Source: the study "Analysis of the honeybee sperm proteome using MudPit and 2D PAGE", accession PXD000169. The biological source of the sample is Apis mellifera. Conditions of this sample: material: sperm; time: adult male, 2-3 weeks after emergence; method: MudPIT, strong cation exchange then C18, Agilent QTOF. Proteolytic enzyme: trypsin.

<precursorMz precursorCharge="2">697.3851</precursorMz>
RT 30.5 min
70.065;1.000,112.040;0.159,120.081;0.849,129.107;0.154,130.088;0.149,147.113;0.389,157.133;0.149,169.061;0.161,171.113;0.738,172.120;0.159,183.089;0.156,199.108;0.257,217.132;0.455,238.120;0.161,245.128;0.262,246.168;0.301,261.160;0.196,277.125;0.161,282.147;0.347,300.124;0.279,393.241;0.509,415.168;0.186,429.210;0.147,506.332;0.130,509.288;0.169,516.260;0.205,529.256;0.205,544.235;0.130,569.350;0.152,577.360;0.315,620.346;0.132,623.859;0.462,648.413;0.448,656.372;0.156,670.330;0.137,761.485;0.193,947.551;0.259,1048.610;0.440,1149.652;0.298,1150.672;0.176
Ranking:
1. FPTTDALAALFVK (confidence 99%)
Modifications: none
Calculated monoisotopic mass: 1392.7653 Da
Error: -6.9 ppm
Cleavages seen: 10 of 12
From protein: Uncharacterized protein LOC102654965 (102654965, A0A7M7IKL3)
Residues: 541-553
Neutral mass: 1392.756 Da
Matched peaks: y1 147.113; y3 393.241; y4 506.332; y5 577.360; y6 648.413; y7 761.485; y9 947.551; y10 1048.610; y11 1149.652; y12++ 623.859; b2 245.128; y1-NH3 130.088; b4-H2O 429.210; b5-H2O 544.235; a2 217.132; int(PT-CO) 171.113; int(PT) 199.108; int(LF) 261.160; immonium P 70.065; immonium F 120.081; int(PT-CO) isotope 172.120; y11 isotope 1150.672